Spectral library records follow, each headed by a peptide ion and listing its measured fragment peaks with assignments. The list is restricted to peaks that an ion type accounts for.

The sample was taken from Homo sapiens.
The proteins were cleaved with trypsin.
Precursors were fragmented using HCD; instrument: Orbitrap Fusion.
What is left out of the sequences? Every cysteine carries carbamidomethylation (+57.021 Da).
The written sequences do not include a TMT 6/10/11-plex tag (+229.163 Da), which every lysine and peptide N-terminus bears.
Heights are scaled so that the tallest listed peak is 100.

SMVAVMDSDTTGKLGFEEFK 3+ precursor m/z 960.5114
[230.170, 100] = tag ion
[317.202, 31] = b1
[376.275, 40] = y1
[420.248, 10] = a2
[448.242, 39] = b2
[519.317, 16] = a3
[523.344, 30] = y2
[547.311, 51] = b3
[618.348, 61] = b4
[652.387, 21] = y3
[717.418, 47] = b5
[728.440, 11] = y8^2
[756.947, 16] = y9^2
[781.427, 17] = y4
[807.467, 11] = y10^2
[848.459, 19] = b6
[857.993, 58] = y11^2
[891.462, 33] = b13^2
[928.496, 11] = y5
[948.003, 28] = b14^2
[954.509, 34] = prec-H2O^3
[963.484, 52] = b7
[976.516, 14] = b15^2
[985.519, 63] = y6
[1016.534, 17] = y14^2
[1082.053, 23] = y15^2
[1082.557, 42] = y15^2 M+1
[1098.606, 40] = y7
[1114.573, 13] = b17^2
[1131.588, 29] = y16^2
[1165.541, 40] = b9
[1167.112, 30] = y17^2
[1179.096, 13] = b18^2
[1216.643, 14] = y18^2
[1282.159, 10] = y19^2
[1512.884, 8] = y9
Conf.: 0.99

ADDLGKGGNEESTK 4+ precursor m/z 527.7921
[102.055, 18] = imm(E)
[226.082, 3] = int(NE-H2O)
[229.093, 3] = int(GGN)
[230.171, 18] = tag ion
[239.166, 6] = y2^2
[241.082, 7] = int(EE-H2O)
[244.093, 4] = int(NE)
[259.092, 4] = int(EE)
[273.676, 9] = y3-H2O^2
[376.276, 57] = y1
[415.287, 6] = int(GK)
[416.234, 7] = b2
[459.314, 4] = y2-H2O
[477.323, 48] = y2
[520.811, 6] = b6-H2O^2
[529.816, 52] = b6^2
[531.261, 63] = b3
[546.344, 5] = y3-H2O
[558.327, 25] = b7^2
[564.356, 100] = y3
[577.831, 6] = b8-H2O^2
[586.838, 41] = b8^2
[643.859, 54] = b9^2
[675.390, 8] = y4-H2O
[693.398, 21] = y4
[699.374, 3] = b10-H2O^2
[699.871, 3] = b10-NH3^2
[701.362, 7] = b5
[708.380, 59] = b10^2
[764.388, 6] = b11-NH3^2
[772.902, 20] = b11^2
[807.413, 10] = b12-H2O^2
[816.419, 3] = b12^2
[822.443, 4] = y5
Conf.: 0.99

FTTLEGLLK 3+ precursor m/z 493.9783
[102.055, 11] = imm(E)
[120.081, 2] = imm(F)
[143.118, 9] = int(GL-CO)
[169.061, 1] = int(EG-H2O)
[171.113, 2] = int(GL)
[187.071, 3] = int(EG)
[215.139, 1] = int(TL)
[230.170, 11] = tag ion
[243.134, 3] = int(LE)
[245.184, 3] = y2^2
[300.155, 2] = int(LEG)
[349.244, 2] = a1
[359.249, 1] = y1-NH3
[376.275, 91] = y1
[377.238, 5] = b1
[450.292, 1] = a2
[460.276, 2] = b2-H2O
[478.286, 8] = b2
[489.360, 100] = y2
[551.339, 4] = a3
[561.323, 18] = b3-H2O
[579.334, 47] = b3
[602.444, 8] = y3
[659.466, 27] = y4
[664.423, 6] = a4
[674.407, 5] = b4-H2O
[692.418, 35] = b4
[770.498, 4] = y5-H2O
[788.508, 8] = y5
[793.466, 4] = a5
[821.461, 22] = b5
[850.489, 1] = a6
[851.494, 1] = a6 M+1
[860.470, 3] = b6-H2O
[878.482, 77] = b6
[963.572, 5] = a7
[991.566, 11] = b7
Conf.: 0.99

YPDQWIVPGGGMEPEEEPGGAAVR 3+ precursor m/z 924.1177
[155.081, 4] = int(PG)
[159.092, 37] = imm(W)
[175.119, 9] = y1
[212.103, 5] = int(PGG)
[227.103, 5] = int(EP)
[230.170, 10] = tag ion
[269.124, 12] = int(PGGG)
[356.144, 5] = int(EPE)
[365.237, 3] = a1
[393.233, 16] = b1
[400.164, 8] = int(PGGGM)
[485.188, 4] = int(EPEE)
[529.208, 26] = int(PGGGME)
[556.273, 5] = y11^2
[605.314, 25] = b3
[627.357, 56] = y7
[705.376, 3] = a4
[733.373, 71] = b4
[756.399, 14] = y8
[811.369, 3] = y17-H2O^2
[820.373, 22] = y17^2
[885.443, 15] = y9
[918.448, 4] = prec-NH3^3
[919.452, 80] = b5
[1004.540, 10] = a6
[1014.487, 8] = y10
[1032.536, 61] = b6
[1103.612, 7] = a7
[1111.538, 100] = y11
[1131.604, 58] = b7
[1222.569, 3] = y12-H2O
[1240.581, 14] = y12
[1371.615, 4] = y13
[1428.644, 5] = y14
[1485.655, 5] = y15
[1542.682, 10] = y16
[1621.738, 3] = y17-H2O
[1639.739, 66] = y17
[1659.805, 3] = b13
[1738.807, 3] = y18
[1739.817, 3] = b14-NH3
Conf.: 0.99

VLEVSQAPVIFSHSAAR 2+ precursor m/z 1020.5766
[110.071, 13] = imm(H)
[175.118, 23] = y1
[230.170, 89] = tag ion
[301.243, 36] = a1
[329.238, 82] = b1
[442.321, 43] = b2
[571.365, 90] = b3
[628.316, 13] = y6
[670.434, 42] = b4
[757.467, 31] = b5
[867.512, 19] = b6-H2O
[885.523, 34] = b6
[956.562, 71] = b7
[1011.578, 40] = prec-H2O^2
[1012.068, 68] = prec-NH3^2
[1067.570, 14] = y10-NH3
[1084.589, 100] = y10
[1152.682, 13] = b9
[1155.617, 44] = y11
[1370.719, 94] = y13
[1469.784, 43] = y14
[1598.827, 43] = y15
[1711.909, 69] = y16
Conf.: 0.99

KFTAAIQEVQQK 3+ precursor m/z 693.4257
[101.071, 6] = imm(Q)
[228.134, 4] = int(VQ)
[230.170, 24] = tag ion
[258.109, 5] = int(QE)
[294.218, 4] = b1^2
[376.276, 43] = y1
[418.276, 13] = b3^2
[453.794, 28] = b4^2
[485.779, 5] = y6-H2O^2
[487.307, 9] = y2-NH3
[489.313, 80] = b5^2
[504.334, 45] = y2
[545.855, 51] = b6^2
[587.428, 5] = b1
[609.885, 67] = b7^2
[614.384, 5] = y3-H2O
[615.366, 19] = y3-NH3
[632.393, 67] = y3
[674.406, 100] = b8^2
[687.422, 9] = prec-H2O^3
[687.751, 41] = prec-NH3^3
[723.940, 31] = b9^2
[731.462, 41] = y4
[787.971, 11] = b10^2
[842.496, 4] = y5-H2O
[843.485, 5] = y5-NH3
[851.998, 4] = b11^2
[860.505, 37] = y5
[906.583, 11] = b4
[949.623, 4] = a5
[971.539, 14] = y6-NH3
[977.620, 29] = b5
[988.563, 31] = y6
[1090.703, 22] = b6
[1101.649, 10] = y7
[1172.681, 5] = y8
[1218.763, 8] = b7
[1347.807, 11] = b8
[1446.868, 5] = b9
Conf.: 0.99